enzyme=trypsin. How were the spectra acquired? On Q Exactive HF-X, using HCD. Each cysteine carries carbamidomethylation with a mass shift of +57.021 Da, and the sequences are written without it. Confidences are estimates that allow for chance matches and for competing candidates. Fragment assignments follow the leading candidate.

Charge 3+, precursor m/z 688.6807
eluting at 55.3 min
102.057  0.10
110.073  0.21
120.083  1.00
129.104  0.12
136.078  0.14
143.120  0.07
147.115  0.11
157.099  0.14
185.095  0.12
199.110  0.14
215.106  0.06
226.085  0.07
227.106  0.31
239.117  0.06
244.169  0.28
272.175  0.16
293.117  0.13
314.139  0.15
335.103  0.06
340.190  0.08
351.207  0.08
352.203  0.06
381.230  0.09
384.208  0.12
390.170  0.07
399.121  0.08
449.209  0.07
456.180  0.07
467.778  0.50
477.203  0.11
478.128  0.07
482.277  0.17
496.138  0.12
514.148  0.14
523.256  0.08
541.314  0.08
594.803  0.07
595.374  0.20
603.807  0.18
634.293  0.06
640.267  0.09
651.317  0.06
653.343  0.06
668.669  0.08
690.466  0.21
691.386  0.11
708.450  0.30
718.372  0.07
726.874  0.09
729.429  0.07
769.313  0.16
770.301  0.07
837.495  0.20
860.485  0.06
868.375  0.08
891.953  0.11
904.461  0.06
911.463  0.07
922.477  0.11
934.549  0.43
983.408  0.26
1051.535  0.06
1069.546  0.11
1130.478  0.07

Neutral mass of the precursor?
Computed: 2063.020 Da. Method: (m/z − 1.00728) × 3.

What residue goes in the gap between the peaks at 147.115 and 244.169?
The two peaks differ by 97.054; this matches proline (P), residue mass 97.053.

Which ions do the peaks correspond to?
102.06: immonium E | 110.07: immonium H | 120.08: immonium F | 129.10: y1-H2O | 136.08: immonium Y | 147.12: y1 | 157.10: a2 | 185.10: b2 | 199.11: internal PE-CO | 215.11: internal VD | 227.11: internal PE | 239.12: internal TH | 244.17: y2 | 293.12: internal EY | 314.14: b3 | 340.19: internal PEL | 352.20: internal ITH | 381.23: y3 | 390.17: internal PEY | 449.21: a4 | 456.18: internal EYY | 467.78: y8^2 | 477.20: b4 | 482.28: y4 | 541.31: y9^2 | 640.27: b5 | 691.39: internal PELITH | 708.45: y6 | 769.31: b6 | 837.50: y7 | 934.55: y8 | 983.41: b8 | 1130.48: b9

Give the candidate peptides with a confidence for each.
SPEYYEVDFPELITHPK
P(correct): 0.99

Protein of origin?
tRNA(Ile)-lysidine synthase (tilS, A0AAW9JWH2, Carnobacterium maltaromaticum), residues 249 to 265.